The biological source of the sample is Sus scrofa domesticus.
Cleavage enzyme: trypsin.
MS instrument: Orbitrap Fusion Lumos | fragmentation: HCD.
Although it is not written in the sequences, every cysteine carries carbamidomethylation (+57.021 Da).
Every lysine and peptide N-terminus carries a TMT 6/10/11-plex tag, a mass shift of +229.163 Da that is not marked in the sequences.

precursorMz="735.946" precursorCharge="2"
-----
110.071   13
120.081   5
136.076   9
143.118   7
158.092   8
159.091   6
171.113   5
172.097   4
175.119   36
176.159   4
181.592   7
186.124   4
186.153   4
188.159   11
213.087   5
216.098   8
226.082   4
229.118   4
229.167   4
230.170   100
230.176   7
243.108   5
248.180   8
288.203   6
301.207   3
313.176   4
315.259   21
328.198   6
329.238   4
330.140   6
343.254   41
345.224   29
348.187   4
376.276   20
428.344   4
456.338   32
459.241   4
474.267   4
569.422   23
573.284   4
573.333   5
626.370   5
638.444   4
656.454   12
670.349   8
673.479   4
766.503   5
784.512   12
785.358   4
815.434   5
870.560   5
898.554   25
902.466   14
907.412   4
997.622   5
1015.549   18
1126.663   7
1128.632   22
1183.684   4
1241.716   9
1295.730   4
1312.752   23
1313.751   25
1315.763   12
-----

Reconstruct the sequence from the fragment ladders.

At charge 2+, a precursor m/z of 735.946 gives a neutral mass of 1469.877 Da.

y series, reading in from the C-terminus, initial value water plus a proton (19.018):
y1 175.119: +156.101 = R
y2 288.203: +113.084 = L/I
y3 345.224: +57.021 = G
y4 474.267: +129.043 = E
y5 573.333: +99.066 = V
y7 815.434: +242.101 = a gap that could be N + Q
y8 902.466: +87.032 = S
y9 1015.549: +113.083 = L/I
y10 1128.632: +113.083 = L/I
Subtracting the last y ion from MH+: 342.25 = L/I with the terminal +229.16

b ladder (N-terminus first), start = proton (1.007):
b1 343.254: +342.247 = L/I with the terminal +229.16
b2 456.338: +113.084 = L/I
b3 569.422: +113.084 = L/I
b4 656.454: +87.032 = S
b5 784.512: +128.058 = Q
b6 898.554: +114.042 = N
b7 997.622: +99.068 = V
b8 1126.663: +129.041 = E
b9 1183.684: +57.021 = G
Step from the final b ion to the whole peptide (MH+ - H2O): 269.19 = a gap that could be L/I + R

The peptide LLLSQNVEGIR is the match, with a theoretical mass of 1469.877 Da. The steps do not tell L from I, so the letters chosen there are not shown by the ladders.

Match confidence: very strong, 99%
Fragment annotation:
175.119,y1
288.203,y2
345.224,y3
474.267,y4
573.333,y5
815.434,y7
902.466,y8
1015.549,y9
1128.632,y10
343.254,b1
456.338,b2
569.422,b3
656.454,b4
784.512,b5
898.554,b6
997.622,b7
1126.663,b8
1183.684,b9
158.092,y1-NH3
328.198,y3-NH3
670.349,y6-NH3
638.444,b4-H2O
766.503,b5-H2O
315.259,a1
428.344,a2
870.560,a6
143.118,internal GI-CO
171.113,internal GI
216.098,internal SQ
229.118,internal VE
243.108,internal QN
330.140,internal SQN
230.170,intact tag